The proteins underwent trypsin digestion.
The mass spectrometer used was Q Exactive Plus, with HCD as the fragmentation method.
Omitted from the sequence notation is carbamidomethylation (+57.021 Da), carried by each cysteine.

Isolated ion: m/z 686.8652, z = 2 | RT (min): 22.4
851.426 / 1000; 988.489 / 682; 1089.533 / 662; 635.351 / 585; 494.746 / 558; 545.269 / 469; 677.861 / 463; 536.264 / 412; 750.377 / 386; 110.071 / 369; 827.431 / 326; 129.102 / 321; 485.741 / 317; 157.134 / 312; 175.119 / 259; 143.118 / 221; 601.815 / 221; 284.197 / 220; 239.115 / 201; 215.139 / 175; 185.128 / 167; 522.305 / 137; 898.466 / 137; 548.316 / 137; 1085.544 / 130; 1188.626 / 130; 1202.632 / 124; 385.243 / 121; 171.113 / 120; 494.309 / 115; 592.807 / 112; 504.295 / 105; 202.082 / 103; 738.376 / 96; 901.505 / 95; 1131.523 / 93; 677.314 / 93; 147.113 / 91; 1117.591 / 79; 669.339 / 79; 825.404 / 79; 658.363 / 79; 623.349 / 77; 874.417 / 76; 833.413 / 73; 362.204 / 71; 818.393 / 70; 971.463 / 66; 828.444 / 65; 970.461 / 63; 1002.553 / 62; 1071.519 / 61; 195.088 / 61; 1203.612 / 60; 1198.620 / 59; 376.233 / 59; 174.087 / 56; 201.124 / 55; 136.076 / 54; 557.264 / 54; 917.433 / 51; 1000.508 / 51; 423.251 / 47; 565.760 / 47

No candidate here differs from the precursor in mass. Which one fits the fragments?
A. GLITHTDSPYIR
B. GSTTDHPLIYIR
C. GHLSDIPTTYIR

The answer is A.

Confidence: 99%
Peaks accounted for:
110.071	immonium H
136.076	immonium Y
143.118	a2
171.113	b2
175.119	y1
215.139	int(IT)
239.115	int(TH)
284.197	b3
385.243	b4
485.741	y8-18^2
494.309	a5
494.746	y8^2
504.295	b5-18
522.305	b5
536.264	y9-18^2
545.269	y9^2
548.316	y4
592.807	y10-18^2
601.815	y10^2
623.349	b6
635.351	y5
658.363	y11^2
677.861	parent-18^2
738.376	b7
750.377	y6
825.404	b8
833.413	y7-18
851.426	y7
970.461	y8-18
971.463	y8-17
988.489	y8
1071.519	y9-18
1085.544	b10
1089.533	y9
1198.620	b11
1202.632	y10